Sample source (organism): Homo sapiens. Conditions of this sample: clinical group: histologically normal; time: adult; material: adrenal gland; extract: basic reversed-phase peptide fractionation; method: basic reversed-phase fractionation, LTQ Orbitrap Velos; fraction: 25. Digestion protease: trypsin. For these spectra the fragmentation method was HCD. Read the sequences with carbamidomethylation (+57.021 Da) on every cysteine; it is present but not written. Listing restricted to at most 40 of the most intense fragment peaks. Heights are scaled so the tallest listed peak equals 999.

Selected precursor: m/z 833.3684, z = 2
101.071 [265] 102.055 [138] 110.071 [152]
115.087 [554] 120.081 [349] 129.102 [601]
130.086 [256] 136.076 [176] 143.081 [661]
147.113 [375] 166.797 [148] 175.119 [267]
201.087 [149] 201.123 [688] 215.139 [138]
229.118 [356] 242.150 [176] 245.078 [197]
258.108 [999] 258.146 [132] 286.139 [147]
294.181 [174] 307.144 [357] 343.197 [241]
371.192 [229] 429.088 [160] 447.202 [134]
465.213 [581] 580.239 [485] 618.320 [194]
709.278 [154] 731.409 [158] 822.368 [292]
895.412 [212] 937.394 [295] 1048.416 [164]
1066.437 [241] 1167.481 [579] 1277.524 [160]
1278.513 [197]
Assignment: (+43.01)-VDIQTEDLEDGTCK (prob. 0.99)
Mods: carbamylation on the N-terminus; Calculated monoisotopic mass: 1664.7199 Da; Precursor mass error: +1.4 ppm; Explained intensity: 79%; Source protein: Filamin-B (FLNB, O75369); Position in protein: 2045-2058; Precursor neutral mass: 1664.722 Da; Stretches of unproven order: G11-T12
Annotated peaks: 101.071 (immonium Q), 102.055 (immonium E), 115.087 (a1), 129.102 (y1-H2O), 130.086 (y1-NH3), 143.081 (b1), 147.113 (y1), 201.123 (internal DI-CO), 229.118 (internal DI), 242.150 (internal IQ), 245.078 (internal ED), 258.108 (b2), 307.144 (y2), 343.197 (a3), 371.192 (b3), 447.202 (y4-H2O), 465.213 (y4), 580.239 (y5), 709.278 (y6), 822.368 (y7), 937.394 (y8), 1048.416 (y9-H2O), 1066.437 (y9), 1167.481 (y10), 1277.524 (y11-H2O), 1278.513 (y11-NH3)